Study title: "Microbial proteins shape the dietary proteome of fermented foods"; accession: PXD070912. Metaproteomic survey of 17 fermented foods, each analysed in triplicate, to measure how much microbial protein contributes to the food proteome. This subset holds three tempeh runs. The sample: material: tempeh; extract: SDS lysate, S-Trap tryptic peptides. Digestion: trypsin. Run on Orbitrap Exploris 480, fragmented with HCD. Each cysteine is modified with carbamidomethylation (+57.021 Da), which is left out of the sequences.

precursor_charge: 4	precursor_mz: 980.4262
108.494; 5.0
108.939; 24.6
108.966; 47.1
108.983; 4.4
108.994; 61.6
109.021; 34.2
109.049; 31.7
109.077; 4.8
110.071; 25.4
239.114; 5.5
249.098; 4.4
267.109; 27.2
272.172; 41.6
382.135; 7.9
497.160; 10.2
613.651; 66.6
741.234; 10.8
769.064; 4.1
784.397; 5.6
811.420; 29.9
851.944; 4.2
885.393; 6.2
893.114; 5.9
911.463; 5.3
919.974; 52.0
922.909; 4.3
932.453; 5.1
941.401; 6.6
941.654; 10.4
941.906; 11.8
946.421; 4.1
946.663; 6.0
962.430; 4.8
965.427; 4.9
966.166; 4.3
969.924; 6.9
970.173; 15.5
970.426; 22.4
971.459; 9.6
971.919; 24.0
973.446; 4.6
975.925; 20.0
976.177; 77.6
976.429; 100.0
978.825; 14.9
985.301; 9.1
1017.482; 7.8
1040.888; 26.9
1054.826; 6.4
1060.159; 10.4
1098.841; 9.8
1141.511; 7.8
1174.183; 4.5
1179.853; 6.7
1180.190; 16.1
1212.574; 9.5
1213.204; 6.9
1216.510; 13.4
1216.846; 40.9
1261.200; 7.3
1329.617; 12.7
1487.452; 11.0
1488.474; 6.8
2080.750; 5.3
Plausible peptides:
* HEDDEDEDEEEDQPRPDHPPQRPSRPEQQEPR (confidence 90%)
PTMs: none; Molecular formula: C158H236N52O66; Calculated mass: 3917.6709 Da; Error: +1.2 ppm; Bonds covered: 9 of 31; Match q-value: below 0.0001; Observed mass: 3917.676 Da; Stretches of unproven order: E5-D6, E7-D8, E9-D12, Q13-D17, H18-E30, P31-R32
Matched peaks: {"y2": 272.172, "y15(2+)": 919.974, "y15(3+)": 613.651, "y20(3+)": 811.420, "y26(3+)": 1060.159, "y28(3+)": 1141.511, "y29(3+)": 1179.853, "y31(3+)": 1261.200, "b2": 267.109, "b3": 382.135, "b4": 497.160, "b6": 741.234, "b8": 985.301, "b12": 1487.452, "b17": 2080.750, "b17(2+)": 1040.888, "b30(3+)": 1216.510, "y15-17(2+)": 911.463, "b2-18": 249.098, "a2": 239.114, "parent-18(4+)": 975.925, "parent-17(4+)": 976.177, "imm. H": 110.071, "parent-17(4+) isotope": 976.429, "y29(3+) isotope": 1180.190, "b30(3+) isotope": 1216.846}